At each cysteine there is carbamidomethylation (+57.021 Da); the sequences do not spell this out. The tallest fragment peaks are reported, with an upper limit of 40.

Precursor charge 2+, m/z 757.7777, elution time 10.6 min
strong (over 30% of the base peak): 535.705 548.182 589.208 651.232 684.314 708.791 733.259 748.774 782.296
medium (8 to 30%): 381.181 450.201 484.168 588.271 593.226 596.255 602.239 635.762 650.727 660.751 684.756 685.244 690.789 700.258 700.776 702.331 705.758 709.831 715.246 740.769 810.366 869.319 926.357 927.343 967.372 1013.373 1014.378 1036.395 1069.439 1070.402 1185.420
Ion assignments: y3 381.181; y4 548.182; y5 685.244; y6 782.296; y7 869.319; y8 926.357; y9 1013.373; y10 1070.402; y10++ 535.705; y11 1185.420; y11++ 593.226; y12++ 650.727; y13++ 700.258; b6 589.208; b8 733.259; b10 967.372; b13++ 684.756; y4-H3PO4 450.201; y6-H3PO4 684.314; b5-H2O 484.168; b8-H2O 715.246; b11-H3PO4 1036.395; b13-H3PO4++ 635.762; p-H3PO4++ 708.791; p-H2O++ 748.774; y12++ iso1 651.232
Rank 1: DVDDGSGSPHS(ph)PHQ
Confidence in the match: 99%
PTMs: phosphorylation on S11
Formula: C57H84N19O28P
Calculated mass: 1513.5471 Da
Precursor mass error: -4.1 ppm
Share of listed intensity explained: 81%
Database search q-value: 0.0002
Protein's organism: Homo sapiens
Specificity: one end was not made by the enzyme
Order not fixed by the main ion series: P12-H13

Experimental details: The sample comes from Homo sapiens. The sample was digested using trypsin. MS instrument: autoflex.